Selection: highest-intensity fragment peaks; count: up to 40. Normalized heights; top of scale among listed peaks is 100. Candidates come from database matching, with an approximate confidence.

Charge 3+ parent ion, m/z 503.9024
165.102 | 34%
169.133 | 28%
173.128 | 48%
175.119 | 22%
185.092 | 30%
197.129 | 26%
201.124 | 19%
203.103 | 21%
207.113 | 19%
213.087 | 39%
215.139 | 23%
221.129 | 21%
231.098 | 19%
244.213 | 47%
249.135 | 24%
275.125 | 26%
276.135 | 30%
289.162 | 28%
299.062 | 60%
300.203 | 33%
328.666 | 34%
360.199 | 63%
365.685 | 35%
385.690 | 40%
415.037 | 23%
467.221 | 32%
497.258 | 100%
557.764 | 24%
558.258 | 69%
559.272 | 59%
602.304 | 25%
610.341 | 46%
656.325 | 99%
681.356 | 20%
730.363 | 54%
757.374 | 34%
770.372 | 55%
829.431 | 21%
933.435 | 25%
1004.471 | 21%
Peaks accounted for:
m/z 497.258: y5
m/z 558.258: y10-17^2
m/z 360.199: y4
m/z 770.372: y7
m/z 610.341: y6
m/z 385.690: y7^2
m/z 213.087: b2-18
m/z 467.221: y8^2
m/z 276.135: FQ internal
m/z 289.162: y3
m/z 933.435: y8
m/z 249.135: y5^2
m/z 175.119: y1
m/z 203.103: a2
m/z 1004.471: y9
m/z 231.098: b2
Rank 1: ETFQAYC(cam)IHAGGR
Conf.: confident, 99%
Calculated mass: 1508.6830 Da
Mass error: +1.5 ppm
Order taken from the database: E1-T2, F3-Q4
Looks chimeric with: HHIDVQVETPVTPPEGEK [z=4] - b2 275.125, y5 559.272, b5 602.304, y6 656.325, b6 730.363, y7 757.374, b7 829.431

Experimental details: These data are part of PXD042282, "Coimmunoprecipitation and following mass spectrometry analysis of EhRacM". Taxonomy: Entamoeba histolytica HM-1:IMSS. Experimental condition: strain: HM-1:IMSS; material: trophozoites; genotype: HA-EhRacM overexpression; treatment: DSP crosslinking; medium: BIS medium; extract: anti-HA co-immunoprecipitation eluate. Proteolysis was carried out with trypsin. MS/MS acquired on Orbitrap Fusion Lumos.